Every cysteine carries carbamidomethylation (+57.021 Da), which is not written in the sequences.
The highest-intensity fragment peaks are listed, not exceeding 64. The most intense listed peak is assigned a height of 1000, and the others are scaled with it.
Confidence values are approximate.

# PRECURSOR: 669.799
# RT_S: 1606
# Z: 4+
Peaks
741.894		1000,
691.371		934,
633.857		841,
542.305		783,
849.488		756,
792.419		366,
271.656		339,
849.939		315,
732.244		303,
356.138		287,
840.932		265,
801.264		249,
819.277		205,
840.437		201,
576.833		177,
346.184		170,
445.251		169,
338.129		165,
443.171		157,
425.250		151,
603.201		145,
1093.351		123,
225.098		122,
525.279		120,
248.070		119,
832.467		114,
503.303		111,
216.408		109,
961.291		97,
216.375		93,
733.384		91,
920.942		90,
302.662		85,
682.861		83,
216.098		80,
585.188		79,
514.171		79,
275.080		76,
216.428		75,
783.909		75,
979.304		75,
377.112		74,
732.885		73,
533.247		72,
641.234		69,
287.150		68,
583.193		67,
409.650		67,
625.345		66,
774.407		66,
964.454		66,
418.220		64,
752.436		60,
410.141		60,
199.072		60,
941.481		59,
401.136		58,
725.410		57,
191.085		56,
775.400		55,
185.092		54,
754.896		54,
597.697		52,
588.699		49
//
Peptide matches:
* SMHSCESCNTTDNFRPPLPVGNR	high
Mods: only the fixed ones
Formula: C108H170N36O38S3
Backbone bonds with an ion: 17 of 22
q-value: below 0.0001
Protein: Carbonic anhydrase (EmuJ_000535400, A0A068Y7B2)
Observed mass: 2675.167 Da
Order not shown by the fragments: S1-H3, P17-L18, G21-R23
Annotation: a2 (191.085); int. NT (216.098); int. HS (225.098); int. SC (248.070); y5^2 (271.656); int. CN (275.080); b3-H2O (338.129); y3 (346.184); b3 (356.138); int. SCE (377.112); b7-H2O^2 (401.136); b7^2 (410.141); int. NFR (418.220); y8^2 (425.250); b4 (443.171); y4 (445.251); y9^2 (503.303); int. HSCE (514.171); y5-NH3 (525.279); int. DNFR (533.247); y5 (542.305); y10^2 (576.833); b5-H2O (585.188); b10-H2O^2 (588.699); b10^2 (597.697); b5 (603.201); y11-NH3^2 (625.345); y11^2 (633.857); y12-NH3^2 (682.861); y12^2 (691.371); b6 (732.244); y13-H2O^2 (732.885); y13-NH3^2 (733.384); y13^2 (741.894); y7 (752.436); y14-NH3^2 (783.909); y14^2 (792.419); b7-H2O (801.264); b7 (819.277); y8-NH3 (832.467); y15-H2O^2 (840.437); y15-NH3^2 (840.932); y8 (849.488); y16-NH3^2 (920.942); b8-H2O (961.291); y17-NH3^2 (964.454); b8 (979.304); b9 (1093.351)

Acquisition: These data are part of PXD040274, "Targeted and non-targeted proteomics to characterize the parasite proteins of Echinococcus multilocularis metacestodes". Species of origin: Echinococcus multilocularis. Recorded for this sample: material: metacestode vesicle tissue; method: nanoLC C18, Q Exactive, data-dependent label-free. Digest: trypsin. Fragmented by HCD.